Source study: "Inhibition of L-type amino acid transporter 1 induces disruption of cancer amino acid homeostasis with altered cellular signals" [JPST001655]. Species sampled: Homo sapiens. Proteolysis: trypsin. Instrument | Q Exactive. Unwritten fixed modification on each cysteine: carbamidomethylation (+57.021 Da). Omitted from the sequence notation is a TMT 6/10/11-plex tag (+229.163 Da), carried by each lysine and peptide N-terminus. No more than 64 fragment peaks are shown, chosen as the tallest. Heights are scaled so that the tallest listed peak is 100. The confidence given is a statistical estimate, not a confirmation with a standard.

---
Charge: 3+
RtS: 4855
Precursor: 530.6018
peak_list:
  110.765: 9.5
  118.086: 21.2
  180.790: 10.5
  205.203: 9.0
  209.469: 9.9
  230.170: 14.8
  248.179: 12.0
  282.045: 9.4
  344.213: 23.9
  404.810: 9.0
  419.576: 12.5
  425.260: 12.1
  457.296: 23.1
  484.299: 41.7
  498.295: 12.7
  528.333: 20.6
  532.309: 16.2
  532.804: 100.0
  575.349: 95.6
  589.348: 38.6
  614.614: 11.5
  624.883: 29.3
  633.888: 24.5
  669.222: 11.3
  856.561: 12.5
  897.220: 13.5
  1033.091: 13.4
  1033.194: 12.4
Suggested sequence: NLALS(+79.97)RES(+79.97)LVV
Probability correct: 99%
Competing matches: nothing close
Error: +0.4 ppm; Bond coverage: 4 of 10; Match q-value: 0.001; Source protein: Lipolysis-stimulated lipoprotein receptor (LSR, Q86X29); Location: 639-649; Taxon: Homo sapiens; Measured neutral mass: 1588.784 Da
Annotated peaks: y1 = 118.086; b1 = 344.213; b2 = 457.296; b3 = 528.333; b7-H3PO4(2+) = 498.295; tag ion = 230.170